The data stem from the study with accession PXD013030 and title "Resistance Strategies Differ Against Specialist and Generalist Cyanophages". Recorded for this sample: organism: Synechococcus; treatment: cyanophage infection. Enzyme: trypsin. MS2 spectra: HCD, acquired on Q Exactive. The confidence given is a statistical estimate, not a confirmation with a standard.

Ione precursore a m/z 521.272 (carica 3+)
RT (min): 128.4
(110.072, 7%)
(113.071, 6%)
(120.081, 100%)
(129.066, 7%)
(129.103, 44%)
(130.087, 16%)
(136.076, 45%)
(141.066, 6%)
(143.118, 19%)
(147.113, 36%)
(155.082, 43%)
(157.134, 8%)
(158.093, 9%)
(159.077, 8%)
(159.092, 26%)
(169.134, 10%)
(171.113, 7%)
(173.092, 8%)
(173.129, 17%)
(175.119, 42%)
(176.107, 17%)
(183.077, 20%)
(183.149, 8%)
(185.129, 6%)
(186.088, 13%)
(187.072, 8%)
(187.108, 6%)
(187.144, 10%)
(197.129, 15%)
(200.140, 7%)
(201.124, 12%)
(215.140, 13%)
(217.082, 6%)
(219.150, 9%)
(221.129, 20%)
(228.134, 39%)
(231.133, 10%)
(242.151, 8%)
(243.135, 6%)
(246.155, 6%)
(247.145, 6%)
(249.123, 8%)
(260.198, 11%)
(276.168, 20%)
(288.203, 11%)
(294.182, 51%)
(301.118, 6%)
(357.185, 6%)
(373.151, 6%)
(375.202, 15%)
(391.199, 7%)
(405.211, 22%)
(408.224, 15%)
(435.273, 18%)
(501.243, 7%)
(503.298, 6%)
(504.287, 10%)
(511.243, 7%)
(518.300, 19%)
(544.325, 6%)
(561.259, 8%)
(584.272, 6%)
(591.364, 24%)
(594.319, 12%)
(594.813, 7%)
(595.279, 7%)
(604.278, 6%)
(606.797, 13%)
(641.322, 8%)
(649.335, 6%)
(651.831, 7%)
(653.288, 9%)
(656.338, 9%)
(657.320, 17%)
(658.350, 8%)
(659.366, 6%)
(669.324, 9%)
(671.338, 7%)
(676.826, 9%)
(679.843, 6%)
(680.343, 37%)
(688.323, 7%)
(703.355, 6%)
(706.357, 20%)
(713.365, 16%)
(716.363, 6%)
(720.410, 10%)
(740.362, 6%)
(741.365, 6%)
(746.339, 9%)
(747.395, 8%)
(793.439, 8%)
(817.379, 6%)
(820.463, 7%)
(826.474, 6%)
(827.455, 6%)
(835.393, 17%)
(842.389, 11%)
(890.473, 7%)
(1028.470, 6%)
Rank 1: [Carbamidomethyl]-LRDVDGEEGVFLR
Assignment confidence: 0.50
Other contenders: LRDVD[Carbamidomethyl]GEEGVFLR - 0.15; LRD[Carbamidomethyl]VDGEEGVFLR - 0.10
Fragment assignments for the first candidate:
120.081  Imm-F
175.119  y1
591.364  y5
143.118  a1
435.273  y3
713.365  b6
842.389  b7
288.203  y2
720.410  y6
158.093  y1-NH3
656.338  b5
511.243  y9^2+
171.113  b1
357.185  b6^2+
1028.470  b9